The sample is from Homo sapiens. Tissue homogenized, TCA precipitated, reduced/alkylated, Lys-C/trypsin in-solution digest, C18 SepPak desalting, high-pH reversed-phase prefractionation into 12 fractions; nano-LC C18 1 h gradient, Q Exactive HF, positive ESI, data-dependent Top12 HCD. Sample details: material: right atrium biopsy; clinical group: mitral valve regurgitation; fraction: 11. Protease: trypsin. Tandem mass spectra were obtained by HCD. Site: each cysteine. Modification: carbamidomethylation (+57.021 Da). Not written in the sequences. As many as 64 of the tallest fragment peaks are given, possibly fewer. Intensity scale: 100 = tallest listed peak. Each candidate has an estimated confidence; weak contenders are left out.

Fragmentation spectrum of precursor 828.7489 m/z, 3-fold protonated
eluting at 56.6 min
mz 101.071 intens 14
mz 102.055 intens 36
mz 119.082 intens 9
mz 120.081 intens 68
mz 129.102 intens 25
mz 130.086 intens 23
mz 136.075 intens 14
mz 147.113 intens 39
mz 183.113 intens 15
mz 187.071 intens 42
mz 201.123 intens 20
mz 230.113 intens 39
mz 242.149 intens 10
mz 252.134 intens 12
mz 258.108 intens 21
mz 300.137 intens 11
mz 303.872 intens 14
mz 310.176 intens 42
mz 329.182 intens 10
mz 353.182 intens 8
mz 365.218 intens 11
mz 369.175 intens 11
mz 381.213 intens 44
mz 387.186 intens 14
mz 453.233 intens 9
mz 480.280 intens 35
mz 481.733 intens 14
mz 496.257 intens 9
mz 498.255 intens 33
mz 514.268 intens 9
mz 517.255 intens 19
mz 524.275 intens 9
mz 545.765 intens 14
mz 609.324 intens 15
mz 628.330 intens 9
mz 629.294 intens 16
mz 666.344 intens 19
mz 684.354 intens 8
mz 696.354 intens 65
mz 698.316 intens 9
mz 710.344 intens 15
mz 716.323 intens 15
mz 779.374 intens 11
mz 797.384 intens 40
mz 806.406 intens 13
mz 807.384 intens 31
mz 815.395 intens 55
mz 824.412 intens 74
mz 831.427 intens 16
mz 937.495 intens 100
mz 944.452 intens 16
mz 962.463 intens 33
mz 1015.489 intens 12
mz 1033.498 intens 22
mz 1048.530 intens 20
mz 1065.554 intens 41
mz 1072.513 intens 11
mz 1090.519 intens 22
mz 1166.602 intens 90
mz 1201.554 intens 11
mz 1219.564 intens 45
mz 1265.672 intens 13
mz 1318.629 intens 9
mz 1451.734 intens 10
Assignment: MPATIDSVFAGEVTQLQSEVAYK (0.50); PMATIDSVFAGEVTQLQSEVAYK (0.45)
The peaks leave doubt about the order of one residue pair.
Measured neutral mass: 2483.225 Da
Identified fragments (best match):
imm. Q: 101.071
imm. E: 102.055
imm. F: 120.081
y1-H2O+: 129.102
y1-NH3+: 130.086
imm. Y: 136.075
y1+: 147.113
VT-H2O internal: 183.113
GE internal: 187.071
VT internal: 201.123
TQ internal: 230.113
QL internal: 242.149
AGE internal: 258.108
b3+: 300.137
y2+: 310.176
VTQ internal: 329.182
y3+: 381.213
GEVT internal: 387.186
y4+: 480.280
b5-H2O+: 496.257
PATID internal: 498.255
b5+: 514.268
y9-H2O++: 524.275
y5+: 609.324
b6+: 629.294
y6+: 696.354
b7-H2O+: 698.316
b7+: 716.323
b8-H2O+: 797.384
y7-H2O+: 806.406
y7-NH3+: 807.384
b8+: 815.395
y7+: 824.412
y8+: 937.495
b9-H2O+: 944.452
b9+: 962.463
b10-H2O+: 1015.489
b10+: 1033.498
y9-NH3+: 1048.530
y9+: 1065.554
b11-H2O+: 1072.513
b11+: 1090.519
y10+: 1166.602
b12-H2O+: 1201.554
b12+: 1219.564
y11+: 1265.672
b13+: 1318.629
y13+: 1451.734